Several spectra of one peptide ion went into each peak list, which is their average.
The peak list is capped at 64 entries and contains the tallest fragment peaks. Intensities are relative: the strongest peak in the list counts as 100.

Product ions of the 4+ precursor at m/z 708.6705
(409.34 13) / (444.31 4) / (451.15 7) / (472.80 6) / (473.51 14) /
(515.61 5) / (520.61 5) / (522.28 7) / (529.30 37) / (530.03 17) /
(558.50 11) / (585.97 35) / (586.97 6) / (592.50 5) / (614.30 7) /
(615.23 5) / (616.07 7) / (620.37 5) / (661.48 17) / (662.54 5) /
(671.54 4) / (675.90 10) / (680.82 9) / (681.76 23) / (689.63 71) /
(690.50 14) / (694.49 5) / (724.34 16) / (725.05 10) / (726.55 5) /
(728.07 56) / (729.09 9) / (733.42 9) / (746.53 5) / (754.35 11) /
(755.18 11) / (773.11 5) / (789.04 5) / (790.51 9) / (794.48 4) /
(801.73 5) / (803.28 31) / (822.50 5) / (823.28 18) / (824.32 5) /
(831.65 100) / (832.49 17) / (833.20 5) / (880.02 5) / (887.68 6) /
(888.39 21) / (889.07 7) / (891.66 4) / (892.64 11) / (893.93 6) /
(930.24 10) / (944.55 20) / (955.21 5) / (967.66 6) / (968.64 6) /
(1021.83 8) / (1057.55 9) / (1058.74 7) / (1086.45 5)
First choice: (+304.21)-SVELGPGILGNIFDGIQRPLK(+304.21), 99%
Elemental formula: C115[13C]14H215N33[15N]2O35
Explained intensity: 55%
Bonds covered: 11 of 20
From protein: V-type proton ATPase catalytic subunit A (VHA-A, O23654)
Location: 90-110
Species: Arabidopsis thaliana
What each peak is:
- y4++, 409.34
- y5++ or b2-H2O, 473.51
- y7++, 558.50
- b9++, 585.97
- b3, 620.37
- y3, 661.48
- b11++, 671.54
- y16+++, 681.76
- y9++, 689.63
- b12++, 728.07
- b4, 733.42
- b5, 790.51
- y11++, 803.28
- y12++, 831.65
- y13++, 888.39
- b7 or y14++, 944.55
- y16++, 1021.83
- b8, 1057.55

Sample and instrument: Biological source: Arabidopsis thaliana. These are CID spectra. Fragment m/z values are accurate only to about 0.5.